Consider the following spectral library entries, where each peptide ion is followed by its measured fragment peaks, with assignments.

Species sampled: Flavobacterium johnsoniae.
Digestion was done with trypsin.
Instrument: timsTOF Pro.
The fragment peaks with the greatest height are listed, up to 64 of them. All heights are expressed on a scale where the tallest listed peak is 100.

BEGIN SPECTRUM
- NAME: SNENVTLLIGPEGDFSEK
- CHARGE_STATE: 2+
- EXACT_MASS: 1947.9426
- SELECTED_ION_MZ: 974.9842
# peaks
260.196  6
331.125  7 (b3)
363.189  4 (y3)
378.139  6
386.181  5
475.181  5
484.260  9
499.209  6
528.205  4
544.232  24 (b5)
545.227  16
590.307  5
610.240  5
626.332  4
629.256  5
645.284  11 (b6)
646.412  4
672.332  5
682.310  6 (y6)
685.349  4
690.349  5
713.342  4
737.330  7
740.363  9 (b7-H2O)
741.338  9 (b7-NH3)
742.365  4
758.363  7 (b7)
759.372  10
777.865  5
807.336  5
825.916  5
826.398  4
854.408  5 (b8-NH3)
855.434  9
857.461  4
871.455  31 (b8)
875.484  7
892.274  6
908.396  13 (y8)
910.411  6
915.501  5
916.407  4
933.432  11
939.905  5
948.991  5
965.379  7
965.414  37 (y9)
967.434  7
967.480  5
967.519  20 (b9-NH3)
977.483  11
977.910  5
983.405  4
984.535  25 (b9)
1041.554  11 (b10)
1069.523  6
1078.510  8 (y10)
1079.503  21
1091.575  6
1172.047  5
1192.599  12
1448.713  15
1947.938  85
1949.949  100
END SPECTRUM
Confidence: secure

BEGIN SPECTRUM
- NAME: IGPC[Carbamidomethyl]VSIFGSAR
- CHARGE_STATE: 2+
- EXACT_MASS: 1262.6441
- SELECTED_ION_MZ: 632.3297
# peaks
258.089  7 (int. PC[Carbamidomethyl])
270.182  5
307.684  5
315.114  8 (int. GPC[Carbamidomethyl])
338.189  4
348.142  4
359.154  6
365.214  4
383.170  5
390.210  21 (y4)
410.277  6
417.257  11
417.295  4
430.194  4
466.232  4
497.221  6
499.248  4
499.269  9 (a5)
511.318  5
518.308  18
527.269  8 (b5)
528.266  8
537.278  25 (y5)
539.262  9
547.276  100 (y10++)
565.252  5
567.799  4
571.830  10
577.333  6
579.256  4
585.833  7
591.673  5
607.394  7
610.391  7
614.298  7 (b6)
625.021  5
625.658  6
625.995  6
634.331  5
640.343  4
646.376  5
650.360  21 (y6)
695.401  5
716.844  5
721.375  5
726.897  5
730.454  40
736.434  6
737.394  74 (y7)
738.496  6
745.920  6
757.458  10
762.366  6
836.468  42 (y8)
850.352  5
996.496  14 (y9)
1036.573  6
1045.606  5
1056.586  9
1093.545  6 (y10)
1094.552  52
1142.654  5
1150.567  62 (y11)
1263.655  94 (p)
END SPECTRUM
Confidence: secure